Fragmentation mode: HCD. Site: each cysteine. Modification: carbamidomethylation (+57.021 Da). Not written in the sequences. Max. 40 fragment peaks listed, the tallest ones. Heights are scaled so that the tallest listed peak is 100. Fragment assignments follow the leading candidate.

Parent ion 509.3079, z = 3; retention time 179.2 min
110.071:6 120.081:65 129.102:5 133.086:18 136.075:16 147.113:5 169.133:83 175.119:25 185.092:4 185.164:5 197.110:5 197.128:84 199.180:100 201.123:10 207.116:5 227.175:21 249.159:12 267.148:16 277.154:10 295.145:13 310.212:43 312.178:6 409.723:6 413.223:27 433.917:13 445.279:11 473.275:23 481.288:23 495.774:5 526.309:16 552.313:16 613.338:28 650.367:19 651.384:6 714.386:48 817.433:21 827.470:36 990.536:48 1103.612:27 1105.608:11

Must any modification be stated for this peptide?
No, none to report.

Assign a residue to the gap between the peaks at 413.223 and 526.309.
The distance between the peaks is 113.086, which fits the residue mass of leucine or isoleucine (L/I), 113.084.

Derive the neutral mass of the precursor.
The value is 1524.902 Da, the product of (m/z − 1.00728) and 3.

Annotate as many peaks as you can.
110.071 (H immonium) | 136.075 (Y immonium) | 169.133 (internal PV-CO) | 175.119 (y1+) | 197.128 (internal PV) | 199.180 (a2+) | 201.123 (internal SL) | 207.116 (y3++) | 227.175 (b2+) | 249.159 (internal LY-CO) | 277.154 (internal LY) | 310.212 (internal IPV) | 312.178 (y2+) | 413.223 (y3+) | 433.917 (y11+++) | 473.275 (internal PVLY) | 495.774 (y8++) | 526.309 (y4+) | 552.313 (y9++) | 613.338 (y5+) | 650.367 (y11++) | 714.386 (y6+) | 827.470 (y7+) | 990.536 (y8+) | 1103.612 (y9+)

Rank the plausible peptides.
IIPVLYLTSLTHR (confident)